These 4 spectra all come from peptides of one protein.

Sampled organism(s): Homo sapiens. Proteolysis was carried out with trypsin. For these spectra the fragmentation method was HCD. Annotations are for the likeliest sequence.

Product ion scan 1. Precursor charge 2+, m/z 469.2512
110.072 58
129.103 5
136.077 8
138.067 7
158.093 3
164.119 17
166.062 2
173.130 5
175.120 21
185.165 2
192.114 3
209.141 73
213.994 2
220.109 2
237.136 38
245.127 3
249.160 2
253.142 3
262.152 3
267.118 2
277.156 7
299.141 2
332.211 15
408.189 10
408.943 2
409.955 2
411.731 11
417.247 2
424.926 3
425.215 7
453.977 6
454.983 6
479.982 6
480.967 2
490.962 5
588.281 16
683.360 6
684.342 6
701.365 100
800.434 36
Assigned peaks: y1+ (175.120), y2+ (262.152), y3+ (425.215), y4+ (588.281), y5+ (701.365), y6+ (800.434), b2+ (237.136), y1-NH3+ (158.093), y2-NH3+ (245.127), y3-NH3+ (408.189), y5-H2O+ (683.360), y5-NH3+ (684.342), b3-H2O+ (332.211), a2+ (209.141), int LY-CO (249.160), int LY (277.156), immonium H (110.072), immonium Y (136.077)
Matches:
- HVLYYSR [99%]

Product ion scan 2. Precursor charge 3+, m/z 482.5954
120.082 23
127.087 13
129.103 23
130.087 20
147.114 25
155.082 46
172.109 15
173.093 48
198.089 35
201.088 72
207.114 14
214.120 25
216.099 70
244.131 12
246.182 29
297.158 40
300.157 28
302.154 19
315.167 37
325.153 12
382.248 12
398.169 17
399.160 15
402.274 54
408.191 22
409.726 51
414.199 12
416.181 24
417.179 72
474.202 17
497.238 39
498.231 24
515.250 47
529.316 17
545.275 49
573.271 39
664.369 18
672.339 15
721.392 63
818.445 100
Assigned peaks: y1+ (147.114), y2+ (246.182), y4+ (402.274), y6+ (664.369), y7+ (721.392), y8+ (818.445), y8++ (409.726), b2+ (201.088), b3+ (300.157), b4+ (414.199), b5+ (515.250), y1-H2O+ (129.103), y1-NH3+ (130.087), b5-H2O+ (497.238), a2+ (173.093), int PG-CO (127.087), int PG (155.082), int NT-H2O (198.089), int VN (214.120), int NT (216.099), int VNT-H2O (297.158), int PGF (302.154), int VNT (315.167), int PGFD (417.179), int PGFDG (474.202), int PGFDGV (573.271), immonium F (120.082)
Matches:
- AEVNTIPGFDGVVK [99%]

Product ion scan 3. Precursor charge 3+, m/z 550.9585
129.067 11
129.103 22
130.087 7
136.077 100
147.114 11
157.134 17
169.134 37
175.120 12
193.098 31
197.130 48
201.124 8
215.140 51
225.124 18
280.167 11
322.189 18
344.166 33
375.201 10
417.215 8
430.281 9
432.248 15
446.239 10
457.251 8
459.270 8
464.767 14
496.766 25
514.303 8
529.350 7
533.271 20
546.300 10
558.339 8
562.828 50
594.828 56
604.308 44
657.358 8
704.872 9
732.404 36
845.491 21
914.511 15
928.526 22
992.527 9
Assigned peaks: y1+ (147.114), y5+ (375.201), y6+ (446.239), y7+ (533.271), y8+ (604.308), y9+ (732.404), y10+ (845.491), y11+ (992.527), y11++ (496.766), y12++ (546.300), y13++ (594.828), y15++ (704.872), y1-H2O+ (129.103), y1-NH3+ (130.087), y11-CH4SO+ (928.526), y11-CH4SO++ (464.767), y12-CH4SO++ (514.303), y13-CH4SO++ (562.828), b2-H2O+ (225.124), a2+ (215.140), int AG (129.067), int PV-CO (169.134), int PV (197.130), int PVM[+15.9949] (344.166), int GYPV (417.215), int PVM[+15.9949]I (457.251), immonium Y (136.077)
Matches:
- EIGYPVM[+15.9949]IKASAGGGGK [99%]

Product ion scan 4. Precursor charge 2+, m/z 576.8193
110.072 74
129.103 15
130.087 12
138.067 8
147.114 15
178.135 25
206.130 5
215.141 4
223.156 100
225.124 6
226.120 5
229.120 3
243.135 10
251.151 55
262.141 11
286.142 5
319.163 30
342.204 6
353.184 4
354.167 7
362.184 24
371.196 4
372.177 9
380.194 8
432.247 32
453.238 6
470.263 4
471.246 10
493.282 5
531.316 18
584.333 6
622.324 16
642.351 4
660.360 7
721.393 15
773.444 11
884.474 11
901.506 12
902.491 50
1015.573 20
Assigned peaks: y1+ (147.114), y2+ (262.141), y3+ (319.163), y4+ (432.247), y5+ (531.316), y6+ (660.360), y7+ (773.444), y8+ (902.491), y9+ (1015.573), b2+ (251.151), b3+ (380.194), b4+ (493.282), b5+ (622.324), b6+ (721.393), y1-H2O+ (129.103), y1-NH3+ (130.087), y6-H2O+ (642.351), y8-H2O+ (884.474), b3-H2O+ (362.184), a2+ (223.156), int IE-CO (215.141), int IE-H2O (225.124), int Q[+0.9840]V (229.120), int IE (243.135), int LGD (286.142), int IQ[+0.9840]V (342.204), int EIQ[+0.9840]-H2O (354.167), int EIQ[+0.9840] (372.177), int EIQ[+0.9840]V (471.246), immonium H (110.072)
Matches:
- HIEIQ[+0.9840]VLGDK [99%]

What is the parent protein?
Propionyl-CoA carboxylase alpha chain, mitochondrial (PCCA, P05165).

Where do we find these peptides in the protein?
HVLYYSR (36-42), AEVNTIPGFDGVVK (187-200), EIGYPVMIKASAGGGGK (211-227), HIEIQVLGDK (269-278).

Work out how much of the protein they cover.
Coverage 7% (48/728 residues).